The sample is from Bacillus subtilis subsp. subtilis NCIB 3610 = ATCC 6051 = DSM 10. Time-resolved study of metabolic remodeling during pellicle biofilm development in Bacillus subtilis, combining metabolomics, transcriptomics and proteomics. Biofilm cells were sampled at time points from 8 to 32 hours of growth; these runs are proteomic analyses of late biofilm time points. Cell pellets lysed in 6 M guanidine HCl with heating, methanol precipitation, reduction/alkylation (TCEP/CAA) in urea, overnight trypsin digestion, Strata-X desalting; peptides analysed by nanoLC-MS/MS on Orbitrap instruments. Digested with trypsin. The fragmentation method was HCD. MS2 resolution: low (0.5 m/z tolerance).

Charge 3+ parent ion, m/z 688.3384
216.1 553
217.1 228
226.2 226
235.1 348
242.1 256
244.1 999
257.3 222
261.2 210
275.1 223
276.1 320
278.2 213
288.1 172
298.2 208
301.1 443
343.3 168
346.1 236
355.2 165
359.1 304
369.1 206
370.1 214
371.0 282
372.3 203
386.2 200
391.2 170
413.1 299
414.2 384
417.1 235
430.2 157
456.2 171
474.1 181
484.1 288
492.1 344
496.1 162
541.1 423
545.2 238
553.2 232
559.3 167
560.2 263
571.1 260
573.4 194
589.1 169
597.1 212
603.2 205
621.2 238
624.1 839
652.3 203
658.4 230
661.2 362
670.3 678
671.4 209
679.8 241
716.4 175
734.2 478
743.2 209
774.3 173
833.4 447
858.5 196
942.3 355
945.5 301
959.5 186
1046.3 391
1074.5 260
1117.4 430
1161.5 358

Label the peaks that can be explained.
- 276.1: y2
- 413.1: y3
- 541.1: y4
- 743.2: y6
- 1046.3: y9
- 1117.4: y10
- 559.3: y10++
- 235.1: b2
- 621.2: b6
- 734.2: b7
- 833.4: b8
- 1074.5: b11
- 661.2: b13++
- 346.1: b3-H2O
- 603.2: b6-H2O
- 417.1: b4-H2O or b8++

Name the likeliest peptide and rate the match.
HPEASVIVLAGDMSDQHTR [confident]

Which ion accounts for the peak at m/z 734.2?
You are looking at b7 at m/z 734.2, which corresponds to the first 7 residues (HPEASVI), charge 1+.

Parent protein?
NADPH-dependent reductase BacG (bacG, P39644), residues 51 to 69.

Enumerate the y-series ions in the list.
y2, y3, y4, y6, y9 and y10.

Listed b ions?
b2, b6, b7, b8, b11 and b13.